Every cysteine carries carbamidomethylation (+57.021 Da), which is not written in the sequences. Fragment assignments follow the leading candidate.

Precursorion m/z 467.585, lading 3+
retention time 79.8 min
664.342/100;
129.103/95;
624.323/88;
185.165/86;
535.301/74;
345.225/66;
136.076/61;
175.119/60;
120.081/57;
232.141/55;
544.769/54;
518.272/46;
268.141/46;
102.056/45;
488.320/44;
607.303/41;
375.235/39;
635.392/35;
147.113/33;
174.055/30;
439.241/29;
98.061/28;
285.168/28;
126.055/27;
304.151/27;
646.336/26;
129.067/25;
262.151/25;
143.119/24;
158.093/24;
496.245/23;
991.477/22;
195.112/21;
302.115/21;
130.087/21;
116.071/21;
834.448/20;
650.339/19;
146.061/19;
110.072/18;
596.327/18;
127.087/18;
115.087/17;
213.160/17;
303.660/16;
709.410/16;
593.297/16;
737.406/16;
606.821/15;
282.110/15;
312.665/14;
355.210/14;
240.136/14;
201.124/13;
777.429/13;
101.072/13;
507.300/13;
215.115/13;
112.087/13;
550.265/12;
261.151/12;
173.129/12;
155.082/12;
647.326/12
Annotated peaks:
  664.342 y5
  624.323 b6
  535.301 y4
  345.225 y3
  175.119 y1
  232.141 y2
  518.272 y4-NH3
  268.141 b2-NH3
  102.056 Imm-E
  439.241 b4
  285.168 b2
  304.151 b6-NH3++
  646.336 y5-H2O
  158.093 y1-NH3
  834.448 y7
  596.327 a6
  127.087 int PG-CO
  303.660 b6-H2O++
  709.410 a7
  737.406 b7
  312.665 b6++
  777.429 y6
  101.072 a1
  215.115 y2-NH3
  112.087 Imm-R-NH3
  155.082 int PG
Best candidate: QRPGQGLEW[+3.9949]IGR, very likely, 90%
Mods: oxidation to kynurenine on W9 | Calculated mass: 1399.7320 Da | Intensity explained: 46% | Bond coverage: 9 of 11 | Measured neutral mass: 1399.733 Da | Residues whose order the peaks leave open: Q1-R2, P3-G4

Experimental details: Digestion: trypsin. Which instrument and fragmentation? Q Exactive HF and HCD.